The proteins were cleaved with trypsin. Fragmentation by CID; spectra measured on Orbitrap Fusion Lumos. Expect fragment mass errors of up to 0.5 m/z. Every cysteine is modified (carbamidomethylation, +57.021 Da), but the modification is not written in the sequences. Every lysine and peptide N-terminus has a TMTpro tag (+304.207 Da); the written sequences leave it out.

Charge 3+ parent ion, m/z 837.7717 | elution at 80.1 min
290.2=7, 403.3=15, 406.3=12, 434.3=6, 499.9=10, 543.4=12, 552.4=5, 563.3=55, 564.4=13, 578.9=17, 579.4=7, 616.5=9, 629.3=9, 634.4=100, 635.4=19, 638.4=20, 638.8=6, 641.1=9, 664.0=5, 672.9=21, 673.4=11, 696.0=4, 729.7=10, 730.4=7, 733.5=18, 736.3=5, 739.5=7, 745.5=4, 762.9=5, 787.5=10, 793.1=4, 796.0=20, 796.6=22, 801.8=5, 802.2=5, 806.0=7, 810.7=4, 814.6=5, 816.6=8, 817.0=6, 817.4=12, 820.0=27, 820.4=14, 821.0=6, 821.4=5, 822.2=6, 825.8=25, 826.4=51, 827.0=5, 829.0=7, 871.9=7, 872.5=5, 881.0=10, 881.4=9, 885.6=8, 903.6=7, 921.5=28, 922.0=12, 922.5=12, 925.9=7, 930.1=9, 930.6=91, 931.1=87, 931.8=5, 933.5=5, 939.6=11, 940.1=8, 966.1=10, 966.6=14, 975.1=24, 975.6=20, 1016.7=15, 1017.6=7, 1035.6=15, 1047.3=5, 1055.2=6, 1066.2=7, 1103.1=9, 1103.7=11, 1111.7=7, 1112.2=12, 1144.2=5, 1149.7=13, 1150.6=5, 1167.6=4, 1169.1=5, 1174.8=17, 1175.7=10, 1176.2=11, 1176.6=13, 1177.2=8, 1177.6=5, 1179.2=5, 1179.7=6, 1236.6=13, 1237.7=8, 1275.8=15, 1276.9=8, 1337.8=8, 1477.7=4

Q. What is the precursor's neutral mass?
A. It is 2510.293 Da, since (m/z − 1.00728) × 3 gives that value.

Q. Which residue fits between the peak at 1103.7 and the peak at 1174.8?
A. The step is 71.1; alanine (A) has residue mass 71.0 and matches it.

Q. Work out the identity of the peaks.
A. 290.2 -> y2 +DR, 403.3 -> y3 +I, 563.3 -> y4 +C, 634.4 -> y5 +A, 733.5 -> y6 +V, 921.5 -> y8 +ST, 1035.6 -> y9 +N, 1149.7 -> y10 +N, 1236.6 -> y11 +S, 1337.8 -> y12 +T, 406.3 -> b1 +T, 616.5 -> b3 +PL, 729.7 -> b4 +L, 816.6 -> b5 +S, 903.6 -> b6 +S, 1016.7 -> b7 +L, 1103.7 -> b8 +S, 1174.8 -> b9 +A, 1275.8 -> b10 +T, 638.4 -> b10^2+, 975.1 -> b17^2+, 1055.2 -> b18^2+ +C, 1111.7 -> b19^2+ +I, 1169.1 -> b20^2+ +D, 817.4 -> y7-17, 1477.7 -> y14-18, 885.6 -> b6-18, 930.6 -> b16-18^2+, 966.1 -> b17-18^2+, 796.0 -> b13^2+ or y15-18^2+, 939.6 -> b16^2+ or y18-18^2+, 564.4 -> y4 iso1, 635.4 -> y5 iso1, 1017.6 -> b7 iso1, 1150.6 -> y10 iso1, 1175.7 -> b9 iso1, 1237.7 -> y11 iso1, 1276.9 -> b10 iso1

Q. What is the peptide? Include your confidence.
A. TPLLSSLSATSNNSTVACIDR (very high)

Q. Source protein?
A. Epidermal growth factor receptor (EGFR, P00533), residues 1032 to 1052.

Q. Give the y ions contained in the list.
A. y2, y3, y4, y5, y6, y8, y9, y10, y11 and y12.

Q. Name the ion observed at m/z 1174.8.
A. The ion observed at m/z 1174.8 is b9. It represents the first 9 residues (TPLLSSLSA), charge 1+.

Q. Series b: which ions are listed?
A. b1, b3, b4, b5, b6, b7, b8, b9, b10, b17, b18, b19 and b20.